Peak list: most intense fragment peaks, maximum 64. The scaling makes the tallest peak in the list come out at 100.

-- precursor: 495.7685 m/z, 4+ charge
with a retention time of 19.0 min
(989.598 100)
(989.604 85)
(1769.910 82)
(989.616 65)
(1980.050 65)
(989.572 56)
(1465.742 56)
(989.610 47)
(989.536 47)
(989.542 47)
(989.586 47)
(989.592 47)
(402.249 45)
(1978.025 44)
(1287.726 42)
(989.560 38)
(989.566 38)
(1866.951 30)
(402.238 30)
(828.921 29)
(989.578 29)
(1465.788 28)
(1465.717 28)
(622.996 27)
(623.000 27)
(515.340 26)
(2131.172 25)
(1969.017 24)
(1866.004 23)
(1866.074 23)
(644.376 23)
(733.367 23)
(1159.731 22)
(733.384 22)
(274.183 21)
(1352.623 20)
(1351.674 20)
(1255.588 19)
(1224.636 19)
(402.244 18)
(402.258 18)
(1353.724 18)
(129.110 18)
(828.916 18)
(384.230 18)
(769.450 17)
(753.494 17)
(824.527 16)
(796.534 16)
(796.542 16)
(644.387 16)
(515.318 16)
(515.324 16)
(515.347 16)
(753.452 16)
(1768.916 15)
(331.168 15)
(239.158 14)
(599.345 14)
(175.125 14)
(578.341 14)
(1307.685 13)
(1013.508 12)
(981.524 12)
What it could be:
1. LPLEFRKDSSYELQVR, 99%
Molecular formula: C89H142N24O27; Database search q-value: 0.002; Source protein: Interleukin-21 receptor (IL21R, Q9HBE5); Location: 186-201; Protein's organism: Homo sapiens; Observed mass: 1979.045 Da; Order not shown by the fragments: E4-R6, K7-Y11, V15-R16
Labelled peaks:
274.183 → y2
402.244 → y3
515.324 → y4
622.996 → y15+++
644.376 → y5
733.367 → b12++
828.921 → y13++
1224.636 → y10
1465.742 → b12
1769.910 → y14
1866.951 → y15
1980.050 → prec

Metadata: Biological source: Homo sapiens. Sample details: run type: fraction series; strain: IHW09023; material: HLA-homozygous B lymphoblastoid cells; medium: RPMI with 15% fetal bovine serum and sodium pyruvate; extract: HLA-DQ-bound peptides (SPVL3 antibody affinity eluate); fraction: RP-HPLC fraction 21. Protease treatment was omitted before the peptides were measured. Run on TripleTOF 5600.